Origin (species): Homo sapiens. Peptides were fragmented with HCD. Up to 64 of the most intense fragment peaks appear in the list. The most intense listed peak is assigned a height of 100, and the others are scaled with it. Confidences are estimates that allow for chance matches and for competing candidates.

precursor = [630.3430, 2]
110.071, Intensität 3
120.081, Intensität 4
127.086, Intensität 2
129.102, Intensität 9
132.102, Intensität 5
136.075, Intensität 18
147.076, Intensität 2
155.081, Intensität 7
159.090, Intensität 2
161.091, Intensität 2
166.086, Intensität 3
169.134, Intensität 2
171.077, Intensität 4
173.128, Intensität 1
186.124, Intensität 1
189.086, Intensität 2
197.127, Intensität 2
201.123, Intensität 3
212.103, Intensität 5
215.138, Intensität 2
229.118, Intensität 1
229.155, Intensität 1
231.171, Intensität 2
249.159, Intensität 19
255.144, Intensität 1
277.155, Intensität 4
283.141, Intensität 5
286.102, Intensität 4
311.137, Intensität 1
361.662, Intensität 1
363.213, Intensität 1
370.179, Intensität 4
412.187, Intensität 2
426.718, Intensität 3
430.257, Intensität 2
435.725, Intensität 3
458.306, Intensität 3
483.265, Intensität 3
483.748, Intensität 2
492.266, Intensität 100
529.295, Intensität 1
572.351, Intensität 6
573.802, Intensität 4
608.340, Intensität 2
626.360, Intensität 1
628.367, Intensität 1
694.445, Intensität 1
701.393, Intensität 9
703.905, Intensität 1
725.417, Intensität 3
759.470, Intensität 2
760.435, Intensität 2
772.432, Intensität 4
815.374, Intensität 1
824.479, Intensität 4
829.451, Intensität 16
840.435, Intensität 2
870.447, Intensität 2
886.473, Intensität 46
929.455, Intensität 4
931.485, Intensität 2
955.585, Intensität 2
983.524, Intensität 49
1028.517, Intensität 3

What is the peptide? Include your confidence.
LYPGGAENGRLL [firm]

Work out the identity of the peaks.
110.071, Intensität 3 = unassigned
120.081, Intensität 4 = unassigned
127.086, Intensität 2 = internal PG-CO
129.102, Intensität 9 = unassigned
132.102, Intensität 5 = y1
136.075, Intensität 18 = immonium Y
147.076, Intensität 2 = unassigned
155.081, Intensität 7 = internal PG
159.090, Intensität 2 = unassigned
161.091, Intensität 2 = unassigned
166.086, Intensität 3 = unassigned
169.134, Intensität 2 = unassigned
171.077, Intensität 4 = unassigned
173.128, Intensität 1 = unassigned
186.124, Intensität 1 = unassigned
189.086, Intensität 2 = unassigned
197.127, Intensität 2 = unassigned
201.123, Intensität 3 = unassigned
212.103, Intensität 5 = internal PGG
215.138, Intensität 2 = unassigned
229.118, Intensität 1 = unassigned
229.155, Intensität 1 = unassigned
231.171, Intensität 2 = unassigned
249.159, Intensität 19 = a2
255.144, Intensität 1 = unassigned
277.155, Intensität 4 = b2
283.141, Intensität 5 = internal PGGA
286.102, Intensität 4 = unassigned
311.137, Intensität 1 = unassigned
361.662, Intensität 1 = unassigned
363.213, Intensität 1 = unassigned
370.179, Intensität 4 = unassigned
412.187, Intensität 2 = unassigned
426.718, Intensität 3 = unassigned
430.257, Intensität 2 = unassigned
435.725, Intensität 3 = unassigned
458.306, Intensität 3 = y4
483.265, Intensität 3 = y10-H2O²⁺
483.748, Intensität 2 = unassigned
492.266, Intensität 100 = y10²⁺
529.295, Intensität 1 = unassigned
572.351, Intensität 6 = y5
573.802, Intensität 4 = y11²⁺
608.340, Intensität 2 = unassigned
626.360, Intensität 1 = unassigned
628.367, Intensität 1 = unassigned
694.445, Intensität 1 = unassigned
701.393, Intensität 9 = y6
703.905, Intensität 1 = unassigned
725.417, Intensität 3 = unassigned
759.470, Intensität 2 = unassigned
760.435, Intensität 2 = unassigned
772.432, Intensität 4 = y7
815.374, Intensität 1 = unassigned
824.479, Intensität 4 = unassigned
829.451, Intensität 16 = y8
840.435, Intensität 2 = unassigned
870.447, Intensität 2 = unassigned
886.473, Intensität 46 = y9
929.455, Intensität 4 = unassigned
931.485, Intensität 2 = unassigned
955.585, Intensität 2 = unassigned
983.524, Intensität 49 = y10
1028.517, Intensität 3 = unassigned

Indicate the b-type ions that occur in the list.
b2.

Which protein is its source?
GDH/6PGL endoplasmic bifunctional protein (H6PD, O95479), residues 500 to 511.

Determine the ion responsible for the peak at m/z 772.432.
m/z 772.432 is labelled y7, which refers to the last 7 residues (AENGRLL), charge 1+.

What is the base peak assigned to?
You are looking at y10²⁺ at m/z 492.266, which corresponds to the last 10 residues (PGGAENGRLL), charge 2+.